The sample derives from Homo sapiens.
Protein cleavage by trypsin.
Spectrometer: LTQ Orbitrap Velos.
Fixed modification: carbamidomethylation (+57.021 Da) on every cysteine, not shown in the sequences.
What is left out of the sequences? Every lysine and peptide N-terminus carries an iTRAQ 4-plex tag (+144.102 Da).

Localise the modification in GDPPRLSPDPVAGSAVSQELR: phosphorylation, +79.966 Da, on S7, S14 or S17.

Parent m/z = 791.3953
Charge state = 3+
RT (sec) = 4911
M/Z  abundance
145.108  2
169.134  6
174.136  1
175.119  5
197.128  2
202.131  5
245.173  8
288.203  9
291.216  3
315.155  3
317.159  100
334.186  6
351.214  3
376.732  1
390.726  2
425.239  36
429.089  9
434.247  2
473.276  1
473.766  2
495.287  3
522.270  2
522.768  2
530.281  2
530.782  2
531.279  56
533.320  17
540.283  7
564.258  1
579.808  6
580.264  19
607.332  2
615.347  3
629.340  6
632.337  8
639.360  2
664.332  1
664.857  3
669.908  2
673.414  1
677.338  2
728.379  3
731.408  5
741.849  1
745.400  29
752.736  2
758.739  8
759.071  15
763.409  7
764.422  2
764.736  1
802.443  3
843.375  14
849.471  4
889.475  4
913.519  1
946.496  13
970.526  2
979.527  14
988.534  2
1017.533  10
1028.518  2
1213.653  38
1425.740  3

With the modification at S7, the peptide reads GDPPRLS[Phospho]PDPVAGSAVSQELR. Ion evidence (b9^2 at 580.264, y10 at 1017.533 and y12 at 1213.653) fits S7, not S14. b9^2 at 580.264, y10 at 1017.533 and y12 at 1213.653 can be explained by S7 but not by S17.

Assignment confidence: 99%
Assignments: 175.119 -> y1 +R | 288.203 -> y2 +L | 632.337 -> y5 +SQE | 731.408 -> y6 +V | 802.443 -> y7 +A | 889.475 -> y8 +S | 946.496 -> y9 +G | 1017.533 -> y10 +A | 1213.653 -> y12 +PV | 607.332 -> y12^2 | 1425.740 -> y14 +PD | 1028.518 -> y19^2 | 202.131 -> b1 +G | 317.159 -> b2 +D | 334.186 -> b5^2 +PPR | 390.726 -> b6^2 +L | 580.264 -> b9^2 +S[Phospho]PD | 979.527 -> y19-H3PO4^2 | 849.471 -> b7-H3PO4 | 425.239 -> b7-H3PO4^2 | 531.279 -> b9-H3PO4^2 | 579.808 -> b10-H3PO4^2 | 629.340 -> b11-H3PO4^2 | 174.136 -> a1 | 758.739 -> parent-H3PO4^3 | 169.134 -> internal PV-CO | 197.128 -> internal PV | 351.214 -> internal PPR | 145.108 -> whole tag | 759.071 -> parent-H3PO4^3 isotope